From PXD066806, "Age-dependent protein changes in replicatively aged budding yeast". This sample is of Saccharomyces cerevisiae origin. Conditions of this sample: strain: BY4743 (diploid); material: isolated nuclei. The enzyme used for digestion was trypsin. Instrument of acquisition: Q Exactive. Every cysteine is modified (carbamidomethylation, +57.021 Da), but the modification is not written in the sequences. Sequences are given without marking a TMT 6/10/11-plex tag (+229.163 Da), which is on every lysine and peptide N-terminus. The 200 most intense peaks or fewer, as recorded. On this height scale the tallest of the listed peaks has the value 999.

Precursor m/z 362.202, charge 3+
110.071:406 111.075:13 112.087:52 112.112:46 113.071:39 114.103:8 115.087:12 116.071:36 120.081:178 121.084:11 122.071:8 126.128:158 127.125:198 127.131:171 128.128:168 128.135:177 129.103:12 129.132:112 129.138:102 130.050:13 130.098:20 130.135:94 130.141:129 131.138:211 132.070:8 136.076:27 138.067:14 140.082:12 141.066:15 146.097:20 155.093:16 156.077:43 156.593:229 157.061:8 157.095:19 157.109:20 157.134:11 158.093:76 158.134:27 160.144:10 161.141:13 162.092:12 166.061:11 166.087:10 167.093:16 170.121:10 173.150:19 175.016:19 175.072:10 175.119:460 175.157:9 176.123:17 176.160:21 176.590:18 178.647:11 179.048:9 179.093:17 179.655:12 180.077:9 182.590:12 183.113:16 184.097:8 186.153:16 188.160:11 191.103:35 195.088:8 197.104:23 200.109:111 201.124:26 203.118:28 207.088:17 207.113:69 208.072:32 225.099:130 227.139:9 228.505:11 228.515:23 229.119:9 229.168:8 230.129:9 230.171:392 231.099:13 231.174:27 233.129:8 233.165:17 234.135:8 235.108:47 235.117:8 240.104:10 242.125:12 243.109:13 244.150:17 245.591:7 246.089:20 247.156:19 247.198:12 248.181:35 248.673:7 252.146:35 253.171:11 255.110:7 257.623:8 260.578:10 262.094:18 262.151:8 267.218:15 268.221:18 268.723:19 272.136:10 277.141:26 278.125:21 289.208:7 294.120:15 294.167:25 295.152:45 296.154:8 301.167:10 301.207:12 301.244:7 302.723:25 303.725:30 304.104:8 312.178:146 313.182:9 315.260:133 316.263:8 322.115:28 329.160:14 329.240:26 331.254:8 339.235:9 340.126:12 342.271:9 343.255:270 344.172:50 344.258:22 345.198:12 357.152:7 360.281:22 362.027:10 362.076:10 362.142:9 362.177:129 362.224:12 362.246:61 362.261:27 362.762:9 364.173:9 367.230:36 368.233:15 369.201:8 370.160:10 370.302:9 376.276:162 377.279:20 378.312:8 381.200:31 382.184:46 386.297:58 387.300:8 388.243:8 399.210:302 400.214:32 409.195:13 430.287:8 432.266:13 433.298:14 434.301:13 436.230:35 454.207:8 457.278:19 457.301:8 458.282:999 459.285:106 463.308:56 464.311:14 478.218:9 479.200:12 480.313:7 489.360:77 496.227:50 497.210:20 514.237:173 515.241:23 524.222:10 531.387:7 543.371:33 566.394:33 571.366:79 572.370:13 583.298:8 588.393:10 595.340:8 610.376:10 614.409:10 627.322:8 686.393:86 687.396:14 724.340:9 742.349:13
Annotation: 110.071: imm H, 111.075: imm H 13C, 112.087: imm R-NH3, 126.128: tag reporter, 127.125: tag reporter, 127.131: tag reporter, 128.128: tag reporter, 128.135: tag reporter, 129.132: tag reporter, 129.138: tag reporter, 130.135: tag reporter, 130.141: tag reporter, 131.138: tag reporter, 156.593: y2^2, 157.095: y2^2 13C, 157.109: y1-H2O, 158.093: y1-NH3, 175.119: y1, 176.123: y1 13C, 191.103: y3-H2O^2, 197.104: int(SH-CO), 200.109: y3^2, 201.124: int(DL-CO), 207.088: int(SH-H2O), 225.099: int(SH), 229.119: int(DL), 230.171: cleaved tag, 231.174: cleaved tag 13C, 257.623: y4^2, 294.167: y2-H2O, 295.152: y2-NH3, 296.154: y2-NH3 13C, 312.178: y2, 313.182: y2 13C, 315.260: a1, 316.263: a1 13C, 322.115: int(DSH-H2O), 340.126: int(DSH), 343.255: b1, 344.258: b1 13C, 381.200: y3-H2O, 382.184: y3-NH3, 399.210: y3, 400.214: y3 13C, 430.287: a2, 458.282: b2, 459.285: b2 13C, 496.227: y4-H2O, 497.210: y4-NH3, 514.237: y4, 515.241: y4 13C, 543.371: a3, 571.366: b3, 572.370: b3 13C, 627.322: y5, 686.393: b4, 687.396: b4 13C, 724.340: y6-H2O, 742.349: y6
Interpretation: IDLDSHR
Confidence: 0.99
Mods: only the fixed ones
Elemental formula: C43[13C]4H78N13[15N]O15
Calculated monoisotopic mass: 1083.5876 Da
Order taken from the database: none